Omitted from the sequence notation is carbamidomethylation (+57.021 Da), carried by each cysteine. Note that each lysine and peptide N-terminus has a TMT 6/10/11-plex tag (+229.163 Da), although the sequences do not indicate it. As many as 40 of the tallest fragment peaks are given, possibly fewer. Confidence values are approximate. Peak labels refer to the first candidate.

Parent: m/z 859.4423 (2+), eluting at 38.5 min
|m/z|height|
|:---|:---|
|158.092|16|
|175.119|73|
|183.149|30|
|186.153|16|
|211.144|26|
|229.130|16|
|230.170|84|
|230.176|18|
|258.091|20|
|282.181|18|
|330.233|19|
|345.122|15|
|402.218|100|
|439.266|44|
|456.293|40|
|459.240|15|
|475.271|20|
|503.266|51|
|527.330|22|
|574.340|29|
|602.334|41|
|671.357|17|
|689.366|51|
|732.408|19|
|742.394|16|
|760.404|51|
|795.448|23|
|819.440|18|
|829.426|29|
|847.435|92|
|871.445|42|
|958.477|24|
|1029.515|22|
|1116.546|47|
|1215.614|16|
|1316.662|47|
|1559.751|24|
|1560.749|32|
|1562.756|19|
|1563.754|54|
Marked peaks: 175.119: y1, 456.293: y4, 527.330: y5, 871.445: y8, 958.477: y9, 1029.515: y10, 1116.546: y11, 1215.614: y12, 1316.662: y13, 402.218: b2, 503.266: b3, 602.334: b4, 689.366: b5, 760.404: b6, 847.435: b7, 158.092: y1-17, 229.130: y2-17, 439.266: y4-17, 671.357: b5-18, 742.394: b6-18, 829.426: b7-18, 475.271: a3, 574.340: a4, 732.408: a6, 819.440: a7, 183.149: internal PL-28, 211.144: internal PL, 258.091: internal PC, 282.181: internal APL, 345.122: internal SPC, 230.170: intact tag
Peptide call: GDTVSASPCSAPLAR (0.99)
PTMs: only the fixed ones
Formula: C68[13C]4H121N20[15N]O25S
Monoisotopic mass: 1716.8668 Da
Bond coverage: 9 of 14
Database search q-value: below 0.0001
From protein: Superkiller complex protein 2 (SKIC2, Q15477)
Protein positions: 239-253
Precursor neutral mass: 1716.870 Da
Order taken from the database: G1-D2, P8-S10, P12-A14

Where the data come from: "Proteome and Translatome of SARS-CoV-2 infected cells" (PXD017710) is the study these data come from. Derived from Homo sapiens. Sample conditions: run type: fraction series; material: cells; fraction: 3. Digestion protease: trypsin. Peptides were fragmented with HCD and the spectra were recorded on Q Exactive HF.